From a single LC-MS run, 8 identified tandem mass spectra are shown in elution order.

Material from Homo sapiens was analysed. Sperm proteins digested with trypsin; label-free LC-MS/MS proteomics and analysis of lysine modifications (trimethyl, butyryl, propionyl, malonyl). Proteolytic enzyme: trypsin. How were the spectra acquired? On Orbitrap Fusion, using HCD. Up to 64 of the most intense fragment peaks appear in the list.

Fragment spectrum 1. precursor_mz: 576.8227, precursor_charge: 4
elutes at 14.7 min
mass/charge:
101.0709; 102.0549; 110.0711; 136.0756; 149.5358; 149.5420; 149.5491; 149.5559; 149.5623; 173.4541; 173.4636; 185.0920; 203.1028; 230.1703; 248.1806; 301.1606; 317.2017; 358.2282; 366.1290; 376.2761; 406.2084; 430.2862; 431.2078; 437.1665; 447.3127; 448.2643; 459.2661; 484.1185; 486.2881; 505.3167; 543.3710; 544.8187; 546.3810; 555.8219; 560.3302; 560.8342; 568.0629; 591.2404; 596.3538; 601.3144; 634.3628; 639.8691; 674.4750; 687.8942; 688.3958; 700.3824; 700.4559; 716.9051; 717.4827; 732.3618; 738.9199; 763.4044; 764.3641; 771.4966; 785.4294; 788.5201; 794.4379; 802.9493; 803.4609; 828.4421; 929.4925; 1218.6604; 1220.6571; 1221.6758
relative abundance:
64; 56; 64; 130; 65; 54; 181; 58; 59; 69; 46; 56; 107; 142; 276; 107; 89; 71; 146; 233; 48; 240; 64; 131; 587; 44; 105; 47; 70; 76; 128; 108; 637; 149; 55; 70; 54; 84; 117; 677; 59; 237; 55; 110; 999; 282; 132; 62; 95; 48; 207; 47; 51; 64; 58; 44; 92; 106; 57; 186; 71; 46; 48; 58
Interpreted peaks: imm(Q) at 101.07 | imm(E) at 102.05 | internal PS at 185.09 | intact tag at 230.17 | b1 at 358.23 | y1 at 376.28 | y8^3 at 459.27 | b2 at 486.29 | y2 at 505.32 | y5^2 at 560.83 | y6^2 at 596.35 | b3 at 601.31 | y3 at 634.36 | y7^2 at 639.87 | y8^2 at 688.40 | b4 at 700.38 | y9^2 at 738.92 | y4 at 763.40 | y10-NH3^2 at 794.44 | y10^2 at 802.95 | b5 at 828.44 | b6 at 929.49
Suggested sequence: (+229.16)-QQDVQTPSAK(+229.16)EEEK(+229.16) (99%)
Protein's organism: Homo sapiens
Measured neutral mass: 2303.262 Da
Stretches of unproven order: none

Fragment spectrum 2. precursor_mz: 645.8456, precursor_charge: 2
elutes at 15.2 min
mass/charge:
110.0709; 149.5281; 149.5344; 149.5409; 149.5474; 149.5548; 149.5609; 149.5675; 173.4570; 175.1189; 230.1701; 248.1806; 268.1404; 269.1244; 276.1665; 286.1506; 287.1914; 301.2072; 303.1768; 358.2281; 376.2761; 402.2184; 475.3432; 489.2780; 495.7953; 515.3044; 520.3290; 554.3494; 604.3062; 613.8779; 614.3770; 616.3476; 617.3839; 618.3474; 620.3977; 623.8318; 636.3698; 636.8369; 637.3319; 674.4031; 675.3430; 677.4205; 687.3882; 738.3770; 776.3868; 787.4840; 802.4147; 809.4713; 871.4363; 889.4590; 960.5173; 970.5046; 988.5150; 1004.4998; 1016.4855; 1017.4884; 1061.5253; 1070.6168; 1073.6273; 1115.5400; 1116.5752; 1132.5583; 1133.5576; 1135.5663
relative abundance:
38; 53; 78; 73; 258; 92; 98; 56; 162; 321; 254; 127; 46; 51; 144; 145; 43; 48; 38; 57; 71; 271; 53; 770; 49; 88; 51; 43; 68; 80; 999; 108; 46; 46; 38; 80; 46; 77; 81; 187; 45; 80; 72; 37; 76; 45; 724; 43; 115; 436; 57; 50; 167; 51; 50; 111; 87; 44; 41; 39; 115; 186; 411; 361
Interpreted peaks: y1 at 175.12 | intact tag at 230.17 | y2-NH3 at 286.15 | b1 at 287.19 | y2 at 303.18 | b2 at 402.22 | y4 at 489.28 | b3 at 515.30 | y5 at 604.31 | b4 at 616.35 | precursor-H2O^2 at 636.84 | precursor-NH3^2 at 637.33 | y6 at 675.34 | b5 at 687.39 | y7 at 776.39 | b6 at 802.41 | b7-H2O at 871.44 | a8 at 960.52 | b8-H2O at 970.50 | b8 at 988.52 | y9 at 1004.50 | b9 at 1116.58
Suggested sequence: (+229.16)-GDLTADSVQR (99%)
Protein's organism: Homo sapiens
Measured neutral mass: 1289.677 Da
Stretches of unproven order: S7-V8

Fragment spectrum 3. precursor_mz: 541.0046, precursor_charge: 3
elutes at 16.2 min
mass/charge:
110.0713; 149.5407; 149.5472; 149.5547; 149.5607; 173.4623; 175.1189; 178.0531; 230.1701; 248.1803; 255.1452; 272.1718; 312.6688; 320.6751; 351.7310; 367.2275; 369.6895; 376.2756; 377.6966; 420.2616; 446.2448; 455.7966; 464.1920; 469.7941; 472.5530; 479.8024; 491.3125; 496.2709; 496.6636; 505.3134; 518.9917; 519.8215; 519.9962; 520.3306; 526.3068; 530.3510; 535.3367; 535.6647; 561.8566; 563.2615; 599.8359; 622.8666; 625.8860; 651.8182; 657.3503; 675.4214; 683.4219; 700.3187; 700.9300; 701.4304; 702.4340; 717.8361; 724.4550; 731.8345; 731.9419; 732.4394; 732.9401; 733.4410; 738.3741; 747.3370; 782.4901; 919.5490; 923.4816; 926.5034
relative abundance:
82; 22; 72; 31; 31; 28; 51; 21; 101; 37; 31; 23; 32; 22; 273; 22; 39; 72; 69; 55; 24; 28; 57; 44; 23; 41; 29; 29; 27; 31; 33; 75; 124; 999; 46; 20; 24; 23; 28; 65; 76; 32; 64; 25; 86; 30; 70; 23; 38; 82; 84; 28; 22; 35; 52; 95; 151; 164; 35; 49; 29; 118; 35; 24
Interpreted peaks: imm(H) at 110.07 | y1 at 175.12 | intact tag at 230.17 | y2-NH3 at 255.15 | y2 at 272.17 | b2^2 at 351.73 | b3^2 at 420.26 | b4^2 at 469.79 | b5^2 at 505.31 | b6^2 at 561.86 | b7^2 at 625.89 | b8^2 at 675.42 | y6 at 683.42 | y7 at 782.49 | y8 at 919.55
Suggested sequence: (+229.16)-K(+229.16)DHVALQVPR (99%)
Protein's organism: Homo sapiens
Measured neutral mass: 1619.992 Da
Stretches of unproven order: K1-D2

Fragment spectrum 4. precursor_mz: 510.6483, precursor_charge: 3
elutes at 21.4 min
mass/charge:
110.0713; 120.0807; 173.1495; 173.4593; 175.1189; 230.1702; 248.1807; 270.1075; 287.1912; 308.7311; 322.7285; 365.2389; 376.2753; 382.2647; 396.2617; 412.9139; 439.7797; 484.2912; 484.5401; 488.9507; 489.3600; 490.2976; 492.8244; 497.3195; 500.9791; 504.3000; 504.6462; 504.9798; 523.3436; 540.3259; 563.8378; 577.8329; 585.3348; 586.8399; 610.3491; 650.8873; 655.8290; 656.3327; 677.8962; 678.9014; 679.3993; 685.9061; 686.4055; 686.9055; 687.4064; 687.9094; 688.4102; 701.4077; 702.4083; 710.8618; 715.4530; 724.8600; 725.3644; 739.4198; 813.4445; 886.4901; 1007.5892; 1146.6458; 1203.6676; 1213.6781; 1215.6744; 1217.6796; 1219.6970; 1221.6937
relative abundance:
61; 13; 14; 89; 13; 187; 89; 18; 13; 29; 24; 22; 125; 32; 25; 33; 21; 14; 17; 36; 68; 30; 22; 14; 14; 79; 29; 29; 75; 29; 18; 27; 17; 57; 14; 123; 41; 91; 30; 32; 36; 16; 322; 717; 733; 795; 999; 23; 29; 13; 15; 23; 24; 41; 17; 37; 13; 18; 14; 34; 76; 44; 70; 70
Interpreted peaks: imm(F) at 120.08 | intact tag at 230.17 | b1 at 287.19 | b2^2 at 322.73 | y1 at 376.28 | b3^2 at 396.26 | b4^2 at 439.78 | b5^2 at 504.30 | precursor-H2O^3 at 504.65 | precursor-H2O^3 13C at 504.98 | y2 at 523.34 | b6^2 at 577.83 | y4 at 739.42 | y5 at 886.49 | b5 at 1007.59
Suggested sequence: (+229.16)-GK(+229.16)FSEFK(+229.16) (90%)
Protein's organism: Homo sapiens
Measured neutral mass: 1528.923 Da
Stretches of unproven order: none

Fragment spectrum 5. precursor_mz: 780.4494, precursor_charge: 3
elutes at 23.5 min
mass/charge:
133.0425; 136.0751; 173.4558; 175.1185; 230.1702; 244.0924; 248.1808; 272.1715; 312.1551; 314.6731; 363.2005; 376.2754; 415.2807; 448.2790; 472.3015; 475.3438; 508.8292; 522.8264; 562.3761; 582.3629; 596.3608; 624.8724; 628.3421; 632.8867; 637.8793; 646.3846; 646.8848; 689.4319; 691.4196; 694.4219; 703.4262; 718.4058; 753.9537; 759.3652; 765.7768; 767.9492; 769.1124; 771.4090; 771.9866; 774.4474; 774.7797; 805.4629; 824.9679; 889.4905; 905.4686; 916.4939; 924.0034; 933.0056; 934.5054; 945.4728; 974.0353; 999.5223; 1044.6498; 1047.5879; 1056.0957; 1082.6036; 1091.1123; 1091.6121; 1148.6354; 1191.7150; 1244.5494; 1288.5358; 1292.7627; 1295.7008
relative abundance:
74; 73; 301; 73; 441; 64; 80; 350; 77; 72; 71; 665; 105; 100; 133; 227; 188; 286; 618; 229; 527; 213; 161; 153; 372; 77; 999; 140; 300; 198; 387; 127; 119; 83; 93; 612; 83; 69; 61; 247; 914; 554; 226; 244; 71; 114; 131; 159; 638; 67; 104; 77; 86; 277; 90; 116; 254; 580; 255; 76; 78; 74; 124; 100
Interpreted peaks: intact tag at 230.17 | internal EN at 244.09 | y1 at 376.28 | b3^2 at 415.28 | b4^2 at 472.30 | y2 at 475.34 | b5^2 at 522.83 | y3 at 562.38 | b6^2 at 596.36 | b7-H2O^2 at 637.88 | b7^2 at 646.88 | y4 at 691.42 | b8-H2O^2 at 694.42 | b8^2 at 703.43 | b9^2 at 767.95 | precursor-H2O^3 at 774.45 | precursor-NH3^3 at 774.78 | y5 at 805.46 | b10^2 at 824.97 | b11^2 at 889.49 | y6-H2O at 916.49 | b12-H2O^2 at 924.00 | b12^2 at 933.01 | y6 at 934.51 | b13-NH3^2 at 974.04 | b5 at 1044.65 | y7 at 1047.59 | y8 at 1148.64 | b6 at 1191.72 | b7 at 1292.76 | y9 at 1295.70
Suggested sequence: (+229.16)-LK(+229.16)ENTFTIENESVK(+229.16) (99%)
Protein's organism: Homo sapiens
Measured neutral mass: 2338.326 Da
Stretches of unproven order: L1-E3

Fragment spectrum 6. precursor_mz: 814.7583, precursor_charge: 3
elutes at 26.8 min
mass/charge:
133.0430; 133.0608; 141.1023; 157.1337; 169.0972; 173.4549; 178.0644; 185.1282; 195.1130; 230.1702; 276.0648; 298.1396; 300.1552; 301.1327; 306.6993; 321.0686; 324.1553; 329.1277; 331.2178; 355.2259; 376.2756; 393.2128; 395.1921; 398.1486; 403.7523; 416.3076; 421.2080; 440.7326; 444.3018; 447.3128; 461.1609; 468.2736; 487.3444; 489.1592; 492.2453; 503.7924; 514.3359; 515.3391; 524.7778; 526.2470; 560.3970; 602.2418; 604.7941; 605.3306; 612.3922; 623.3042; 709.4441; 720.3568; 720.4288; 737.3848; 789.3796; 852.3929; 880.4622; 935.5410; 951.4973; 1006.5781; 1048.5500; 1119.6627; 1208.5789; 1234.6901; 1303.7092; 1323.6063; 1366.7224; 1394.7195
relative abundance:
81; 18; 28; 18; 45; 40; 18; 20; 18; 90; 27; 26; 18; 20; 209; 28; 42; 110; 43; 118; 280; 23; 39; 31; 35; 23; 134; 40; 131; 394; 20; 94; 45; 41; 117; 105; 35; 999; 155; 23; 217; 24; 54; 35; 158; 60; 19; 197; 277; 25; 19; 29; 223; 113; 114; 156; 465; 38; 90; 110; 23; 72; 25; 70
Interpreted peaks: imm(C(cam)) at 133.04 | internal AP-CO at 141.10 | internal LA-CO at 157.13 | internal AP at 169.10 | internal LA at 185.13 | internal PP at 195.11 | intact tag at 230.17 | internal DC(+57.02) at 276.06 | internal PEA at 298.14 | internal ALD at 300.16 | internal C(+57.02)C(+57.02) at 321.07 | internal PPE at 324.16 | internal C(+57.02)PA at 329.13 | b1 at 331.22 | y1 at 376.28 | internal PPEA at 395.19 | a2 at 416.31 | internal PPPE at 421.21 | y5^2 at 440.73 | b2 at 444.30 | y2 at 447.31 | a3 at 487.34 | internal C(+57.02)PAC(+57.02) at 489.16 | internal PPPEA at 492.25 | b3 at 515.34 | y7^2 at 524.78 | internal PEALD at 526.25 | y3 at 560.40 | internal PAC(+57.02)C(+57.02)L at 602.24 | y8^2 at 604.79 | internal PPPEAL at 605.33 | b4 at 612.39 | internal PPEALD at 623.30 | b5 at 709.44 | y4 at 720.43 | y5 at 880.46 | b7 at 935.54 | y6 at 951.50 | b8 at 1006.58 | y7 at 1048.55 | b9 at 1119.66 | y8 at 1208.58 | b10 at 1234.69 | y9 at 1323.61 | a11 at 1366.72 | b11 at 1394.72
Suggested sequence: (+229.16)-TLAPPPEALDC(+57.02)PAC(+57.02)C(+57.02)LAK(+229.16) (99%)
Protein's organism: Homo sapiens
Measured neutral mass: 2441.253 Da
Stretches of unproven order: P6-E7

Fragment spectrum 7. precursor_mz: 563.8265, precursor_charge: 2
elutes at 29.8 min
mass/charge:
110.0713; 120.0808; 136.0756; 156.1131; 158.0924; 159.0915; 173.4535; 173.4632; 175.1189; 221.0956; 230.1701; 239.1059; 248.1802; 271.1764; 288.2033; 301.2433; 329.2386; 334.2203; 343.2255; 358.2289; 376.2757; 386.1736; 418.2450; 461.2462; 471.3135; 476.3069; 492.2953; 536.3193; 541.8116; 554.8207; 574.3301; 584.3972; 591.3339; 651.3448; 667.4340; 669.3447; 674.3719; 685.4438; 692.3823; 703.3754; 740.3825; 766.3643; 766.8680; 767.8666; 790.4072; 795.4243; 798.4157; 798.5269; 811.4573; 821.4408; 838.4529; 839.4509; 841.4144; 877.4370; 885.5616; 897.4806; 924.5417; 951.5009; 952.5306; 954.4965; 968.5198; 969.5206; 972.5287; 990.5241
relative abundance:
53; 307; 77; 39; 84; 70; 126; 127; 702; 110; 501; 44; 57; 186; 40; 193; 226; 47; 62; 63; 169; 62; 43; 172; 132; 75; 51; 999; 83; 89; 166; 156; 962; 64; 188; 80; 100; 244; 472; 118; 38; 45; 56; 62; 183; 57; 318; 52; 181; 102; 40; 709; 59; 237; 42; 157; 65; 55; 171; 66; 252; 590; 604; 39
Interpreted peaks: imm(F) at 120.08 | y1-NH3 at 158.09 | y1 at 175.12 | intact tag at 230.17 | y2-NH3 at 271.18 | y2 at 288.20 | a1 at 301.24 | b1 at 329.24 | y3-NH3 at 418.25 | b2 at 476.31 | y4 at 536.32 | precursor-H2O^2 at 554.82 | b3 at 591.33 | y5 at 651.34 | b4-H2O at 674.37 | b4 at 692.38 | y6 at 798.42 | a5 at 811.46 | b5-H2O at 821.44 | b5 at 839.45 | a6 at 924.54 | b6 at 952.53
Suggested sequence: (+229.16)-VFDTFIR (99%)
Protein's organism: Homo sapiens
Measured neutral mass: 1125.638 Da
Stretches of unproven order: none

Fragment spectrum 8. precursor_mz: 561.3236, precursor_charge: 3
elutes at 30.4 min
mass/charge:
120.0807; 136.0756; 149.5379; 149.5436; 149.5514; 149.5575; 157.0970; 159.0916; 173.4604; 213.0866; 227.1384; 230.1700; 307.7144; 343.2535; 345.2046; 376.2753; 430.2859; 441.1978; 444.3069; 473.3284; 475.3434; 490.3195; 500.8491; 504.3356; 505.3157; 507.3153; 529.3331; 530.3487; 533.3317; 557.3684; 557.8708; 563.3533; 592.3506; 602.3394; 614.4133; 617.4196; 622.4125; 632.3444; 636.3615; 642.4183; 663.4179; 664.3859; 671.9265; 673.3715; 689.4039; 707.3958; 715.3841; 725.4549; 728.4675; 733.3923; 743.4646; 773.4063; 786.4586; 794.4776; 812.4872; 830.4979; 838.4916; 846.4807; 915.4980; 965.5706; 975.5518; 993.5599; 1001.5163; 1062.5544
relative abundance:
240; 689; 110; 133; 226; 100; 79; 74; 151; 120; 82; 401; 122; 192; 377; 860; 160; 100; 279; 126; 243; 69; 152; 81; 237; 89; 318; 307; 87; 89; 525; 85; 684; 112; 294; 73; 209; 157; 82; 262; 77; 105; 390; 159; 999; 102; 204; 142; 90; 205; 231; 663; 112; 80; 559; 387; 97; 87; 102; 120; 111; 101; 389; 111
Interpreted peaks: imm(Y) at 136.08 | imm(W) at 159.09 | intact tag at 230.17 | b1 at 343.25 | y4^2 at 345.20 | y1 at 376.28 | y2 at 505.32 | b2 at 529.33 | y3 at 592.35 | b3 at 642.42 | y4 at 689.40 | b4-H2O at 725.45 | b4 at 743.46 | b5-H2O at 812.49 | b5 at 830.50 | a6 at 965.57 | b6-H2O at 975.55 | b6 at 993.56
Suggested sequence: (+229.16)-LWLTSYPSEK(+229.16) (99%)
Protein's organism: Homo sapiens
Measured neutral mass: 1680.949 Da
Stretches of unproven order: none